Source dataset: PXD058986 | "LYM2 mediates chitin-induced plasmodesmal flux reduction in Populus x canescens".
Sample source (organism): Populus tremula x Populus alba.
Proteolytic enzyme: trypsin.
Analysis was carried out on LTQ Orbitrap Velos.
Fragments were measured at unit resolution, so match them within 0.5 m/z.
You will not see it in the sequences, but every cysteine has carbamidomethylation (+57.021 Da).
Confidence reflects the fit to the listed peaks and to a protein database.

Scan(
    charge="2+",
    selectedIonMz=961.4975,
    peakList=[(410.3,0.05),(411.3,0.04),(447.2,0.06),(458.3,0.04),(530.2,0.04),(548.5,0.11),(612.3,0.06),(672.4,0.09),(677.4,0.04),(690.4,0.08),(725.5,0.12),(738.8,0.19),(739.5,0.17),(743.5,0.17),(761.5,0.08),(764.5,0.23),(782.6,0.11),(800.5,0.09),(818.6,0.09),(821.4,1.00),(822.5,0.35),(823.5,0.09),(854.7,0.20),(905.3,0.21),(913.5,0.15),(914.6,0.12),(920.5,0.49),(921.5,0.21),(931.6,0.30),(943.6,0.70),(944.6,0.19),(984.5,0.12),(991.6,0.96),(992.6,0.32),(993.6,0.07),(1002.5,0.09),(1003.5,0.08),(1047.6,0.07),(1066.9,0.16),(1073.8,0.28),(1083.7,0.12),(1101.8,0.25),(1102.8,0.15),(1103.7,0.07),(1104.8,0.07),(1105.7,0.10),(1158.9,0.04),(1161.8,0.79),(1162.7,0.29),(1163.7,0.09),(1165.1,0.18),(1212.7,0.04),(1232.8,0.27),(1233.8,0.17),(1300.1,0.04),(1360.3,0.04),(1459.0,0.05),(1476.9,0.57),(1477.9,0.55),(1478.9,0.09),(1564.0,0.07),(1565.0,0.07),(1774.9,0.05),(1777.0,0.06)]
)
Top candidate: ITGSSPFAGIAVGSETSGGVK (confidence 0.99)
PTMs: none
Molecular formula: C83H136N22O30
Calculated monoisotopic mass: 1920.9793 Da
Precursor mass error: +0.6 ppm
Explained intensity: 72%
Bond coverage: 14 of 20
Measured neutral mass: 1920.980 Da
Order taken from the database: G3-S4, P6-F7, S17-K21
Identified fragments: y(9) = 821.4, y(11) = 991.6, y(13) = 1161.8, y(16) = 1476.9, y(16) 13C = 1477.9, y(10) = 920.5, y(9) 13C = 822.5, y(11) 13C = 992.6, b(10) = 931.6, y(13) 13C = 1162.7, y(14) = 1232.8, b(12) = 1101.8, y(8) = 764.5, y(10) 13C = 921.5, y(20)^2+ = 905.3, y(19)^2+ = 854.7, b(8)-18 = 743.5, y(14) 13C = 1233.8, b(10)-18 = 913.5, b(12) 13C = 1102.8, b(12)-18 = 1083.7, y(17)^2+ = 782.6, y(6) = 548.5, b(11) = 1002.5, b(9) = 818.6, b(7)-18 = 672.4, b(9)-18 = 800.5, b(8) = 761.5, y(17) = 1564.0, y(12) = 1104.8, y(17) 13C = 1565.0, y(5) = 447.2, y(16)-18 = 1459.0, b(13) = 1158.9, y(7) = 677.4